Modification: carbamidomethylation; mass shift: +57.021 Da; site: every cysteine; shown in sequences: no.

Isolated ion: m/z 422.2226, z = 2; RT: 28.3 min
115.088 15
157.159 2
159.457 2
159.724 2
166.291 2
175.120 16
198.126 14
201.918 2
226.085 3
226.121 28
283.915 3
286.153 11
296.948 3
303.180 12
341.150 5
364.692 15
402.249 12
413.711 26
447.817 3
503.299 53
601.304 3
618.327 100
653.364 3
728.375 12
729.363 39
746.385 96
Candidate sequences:
  PQDTVQR (confident, 99%)
Monoisotopic mass: 842.4246 Da | Mass error: +7.1 ppm | Matched intensity: 92% | Bonds covered: 6 of 6 | From protein: Phosphomannomutase 1 (PMM1, Q92871) | Position in protein: 243-249 | Species: Homo sapiens | Precursor neutral mass: 842.431 Da | Residues whose order the peaks leave open: none
Peak labels: 175.120 -> y1 | 198.126 -> a2 | 226.121 -> b2 | 286.153 -> y2-NH3 | 303.180 -> y2 | 341.150 -> b3 | 364.692 -> y6-H2O++ | 402.249 -> y3 | 413.711 -> p-NH3++ | 503.299 -> y4 | 601.304 -> y5-NH3 | 618.327 -> y5 | 728.375 -> y6-H2O | 729.363 -> y6-NH3 | 746.385 -> y6

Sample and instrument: The sample under study is from Homo sapiens. Method used for fragmentation: HCD.